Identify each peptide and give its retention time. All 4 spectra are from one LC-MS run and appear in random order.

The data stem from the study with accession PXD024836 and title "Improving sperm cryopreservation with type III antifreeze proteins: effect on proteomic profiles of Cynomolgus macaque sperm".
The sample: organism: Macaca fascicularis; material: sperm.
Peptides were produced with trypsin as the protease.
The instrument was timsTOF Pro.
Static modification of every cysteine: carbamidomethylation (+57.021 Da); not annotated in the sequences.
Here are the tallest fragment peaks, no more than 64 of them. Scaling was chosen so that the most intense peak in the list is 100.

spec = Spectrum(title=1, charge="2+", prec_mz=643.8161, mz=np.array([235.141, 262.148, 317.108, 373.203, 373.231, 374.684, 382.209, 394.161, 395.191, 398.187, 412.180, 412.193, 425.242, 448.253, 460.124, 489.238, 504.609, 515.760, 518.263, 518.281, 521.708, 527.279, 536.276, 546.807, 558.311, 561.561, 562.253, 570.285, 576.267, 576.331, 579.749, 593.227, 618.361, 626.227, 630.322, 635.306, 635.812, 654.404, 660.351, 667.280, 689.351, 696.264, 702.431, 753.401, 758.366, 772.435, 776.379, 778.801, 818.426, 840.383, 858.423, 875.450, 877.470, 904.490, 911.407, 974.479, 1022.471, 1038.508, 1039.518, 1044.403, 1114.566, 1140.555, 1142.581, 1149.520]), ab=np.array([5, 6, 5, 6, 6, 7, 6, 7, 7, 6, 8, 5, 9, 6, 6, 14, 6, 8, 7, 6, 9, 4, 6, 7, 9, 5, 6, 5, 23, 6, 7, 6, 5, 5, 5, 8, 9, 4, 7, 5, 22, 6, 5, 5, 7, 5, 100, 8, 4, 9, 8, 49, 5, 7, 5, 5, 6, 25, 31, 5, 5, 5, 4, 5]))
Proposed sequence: FTYVSLSQEGR
Confidence in the match: 0.99
Assignments: [(412.180, "b3"), (489.238, "y4"), (570.285, "y10^2"), (576.267, "y5"), (635.306, "precursor-NH3^2"), (635.812, "precursor-NH3^2 13C"), (689.351, "y6"), (758.366, "y7-H2O"), (776.379, "y7"), (858.423, "y8-NH3"), (875.450, "y8"), (1038.508, "y9"), (1039.518, "y9 13C")]
Recorded at 28.3 min

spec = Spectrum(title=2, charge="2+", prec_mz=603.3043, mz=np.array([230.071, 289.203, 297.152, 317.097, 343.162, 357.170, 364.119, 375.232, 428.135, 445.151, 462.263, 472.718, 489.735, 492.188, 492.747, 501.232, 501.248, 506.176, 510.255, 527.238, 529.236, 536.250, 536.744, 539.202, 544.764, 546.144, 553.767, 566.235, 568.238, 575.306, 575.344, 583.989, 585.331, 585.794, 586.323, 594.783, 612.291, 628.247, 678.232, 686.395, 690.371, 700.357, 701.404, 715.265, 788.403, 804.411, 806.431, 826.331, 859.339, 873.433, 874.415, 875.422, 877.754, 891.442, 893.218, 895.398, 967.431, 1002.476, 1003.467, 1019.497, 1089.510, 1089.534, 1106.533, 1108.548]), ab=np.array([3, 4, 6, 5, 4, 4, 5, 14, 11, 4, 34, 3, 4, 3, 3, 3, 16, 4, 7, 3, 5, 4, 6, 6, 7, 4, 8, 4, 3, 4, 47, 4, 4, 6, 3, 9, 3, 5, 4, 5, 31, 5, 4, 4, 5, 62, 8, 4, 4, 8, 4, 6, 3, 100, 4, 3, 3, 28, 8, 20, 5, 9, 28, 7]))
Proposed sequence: VSQSNDLSSLR
Confidence in the match: 0.99
Assignments: [(297.152, "b3-H2O"), (375.232, "y3"), (462.263, "y4"), (501.248, "y9-H2O^2"), (510.255, "y9^2"), (544.764, "y10-H2O^2"), (553.767, "y10^2"), (575.344, "y5"), (690.371, "y6"), (804.411, "y7"), (873.433, "y8-H2O"), (874.415, "y8-NH3"), (891.442, "y8"), (1002.476, "y9-NH3"), (1019.497, "y9"), (1089.510, "y10-NH3"), (1106.533, "y10")]
Recorded at 28.6 min

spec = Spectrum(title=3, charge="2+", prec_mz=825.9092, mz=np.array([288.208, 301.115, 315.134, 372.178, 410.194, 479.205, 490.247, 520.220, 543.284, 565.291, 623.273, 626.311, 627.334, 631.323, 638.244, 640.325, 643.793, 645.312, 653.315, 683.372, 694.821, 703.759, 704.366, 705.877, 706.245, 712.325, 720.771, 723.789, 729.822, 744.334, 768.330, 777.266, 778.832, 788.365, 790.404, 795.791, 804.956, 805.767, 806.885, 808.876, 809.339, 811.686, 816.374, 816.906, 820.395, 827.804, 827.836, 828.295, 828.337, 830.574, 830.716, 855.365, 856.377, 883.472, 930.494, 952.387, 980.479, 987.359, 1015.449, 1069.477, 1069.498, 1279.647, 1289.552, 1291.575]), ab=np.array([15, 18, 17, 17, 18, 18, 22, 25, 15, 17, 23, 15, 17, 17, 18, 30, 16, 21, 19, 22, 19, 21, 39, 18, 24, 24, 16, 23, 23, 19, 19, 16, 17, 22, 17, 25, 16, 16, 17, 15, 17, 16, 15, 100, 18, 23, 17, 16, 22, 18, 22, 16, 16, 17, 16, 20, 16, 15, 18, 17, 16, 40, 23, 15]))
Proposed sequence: ENKPLTLSDYQTNK
Confidence in the match: 0.99
Assignments: [(372.178, "b3"), (479.205, "internal LSDY"), (490.247, "y4"), (565.291, "b5-NH3"), (631.323, "y11-H2O^2"), (640.325, "y11^2"), (645.312, "b11^2"), (653.315, "y5"), (683.372, "b6"), (704.366, "y12^2"), (744.334, "b13-NH3^2"), (768.330, "y6"), (816.906, "precursor-H2O^2"), (855.365, "y7"), (883.472, "b8"), (980.479, "b9-H2O"), (1069.498, "y9"), (1279.647, "y11")]
Recorded at 17.6 min

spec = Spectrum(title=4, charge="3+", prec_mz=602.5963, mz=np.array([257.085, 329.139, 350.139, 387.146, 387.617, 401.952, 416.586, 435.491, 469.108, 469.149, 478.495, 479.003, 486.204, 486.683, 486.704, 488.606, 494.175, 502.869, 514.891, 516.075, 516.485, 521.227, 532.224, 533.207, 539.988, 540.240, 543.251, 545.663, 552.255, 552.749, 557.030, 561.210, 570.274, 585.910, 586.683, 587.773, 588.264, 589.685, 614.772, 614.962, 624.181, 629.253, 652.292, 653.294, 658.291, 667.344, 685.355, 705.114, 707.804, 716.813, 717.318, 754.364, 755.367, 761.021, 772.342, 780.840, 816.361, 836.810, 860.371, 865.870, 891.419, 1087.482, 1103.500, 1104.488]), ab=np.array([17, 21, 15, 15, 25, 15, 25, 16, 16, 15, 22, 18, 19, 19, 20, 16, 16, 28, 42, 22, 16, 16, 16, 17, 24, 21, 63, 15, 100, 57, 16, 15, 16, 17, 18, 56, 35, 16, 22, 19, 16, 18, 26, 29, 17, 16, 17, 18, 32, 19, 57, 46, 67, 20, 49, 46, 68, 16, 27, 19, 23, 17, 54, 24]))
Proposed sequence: SSAQEEAPDHSYESLR
Confidence in the match: 0.99
Assignments: [(329.139, "internal AQE"), (387.146, "internal QEE"), (543.251, "y9-H2O^2"), (552.255, "y9^2"), (587.773, "y10^2"), (652.292, "y11^2"), (707.804, "y12-H2O^2"), (716.813, "y12^2"), (754.364, "y6"), (780.840, "y13^2"), (816.361, "y14^2"), (891.419, "y7"), (1103.500, "y9")]
Recorded at 10.8 min